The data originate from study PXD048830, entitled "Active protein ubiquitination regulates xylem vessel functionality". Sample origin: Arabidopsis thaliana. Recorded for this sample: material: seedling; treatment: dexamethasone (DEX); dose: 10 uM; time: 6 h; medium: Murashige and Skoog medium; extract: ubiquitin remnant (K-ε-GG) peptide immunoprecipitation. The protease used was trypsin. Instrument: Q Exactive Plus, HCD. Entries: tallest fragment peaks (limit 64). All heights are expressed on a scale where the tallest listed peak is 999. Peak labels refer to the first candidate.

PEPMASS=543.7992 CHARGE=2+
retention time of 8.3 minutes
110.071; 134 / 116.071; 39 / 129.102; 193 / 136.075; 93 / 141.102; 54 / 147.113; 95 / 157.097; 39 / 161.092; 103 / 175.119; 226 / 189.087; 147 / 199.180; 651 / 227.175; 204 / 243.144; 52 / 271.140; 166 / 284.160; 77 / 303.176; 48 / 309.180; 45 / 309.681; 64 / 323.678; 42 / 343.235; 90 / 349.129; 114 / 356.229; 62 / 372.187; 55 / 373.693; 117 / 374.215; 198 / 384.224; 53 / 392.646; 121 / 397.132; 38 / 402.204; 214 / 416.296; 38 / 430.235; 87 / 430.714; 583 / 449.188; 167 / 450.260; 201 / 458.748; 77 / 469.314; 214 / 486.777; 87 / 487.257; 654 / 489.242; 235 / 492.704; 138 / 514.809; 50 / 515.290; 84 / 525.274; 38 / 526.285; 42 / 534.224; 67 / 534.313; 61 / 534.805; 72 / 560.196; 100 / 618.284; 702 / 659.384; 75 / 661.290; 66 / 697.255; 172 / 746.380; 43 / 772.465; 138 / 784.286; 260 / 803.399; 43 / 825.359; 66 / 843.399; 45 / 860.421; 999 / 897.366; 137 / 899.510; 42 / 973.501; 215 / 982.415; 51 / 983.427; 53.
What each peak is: 175.119 -> y(1) +R; 303.176 -> y(2) +Q; 374.215 -> y(3) +A; 489.242 -> y(4) +D; 618.284 -> y(5) +E; 860.421 -> y(6) +K(gg); 430.714 -> y(6) 2+; 973.501 -> y(7) +L; 487.257 -> y(7) 2+; 227.175 -> b(2) +IL; 469.314 -> b(3) +K(gg); 843.399 -> y(6)-NH3; 199.180 -> a(2); 356.229 -> int. LK(gg); 372.187 -> int. K(gg)E
Potential peptides:
- ILK(gg)EDAQR, high
Formula: C45H79N15O16
Monoisotopic mass: 1085.5829 Da
Intensity explained: 53%
Cleavages seen: 7 of 7
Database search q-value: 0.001
Order not shown by the fragments: none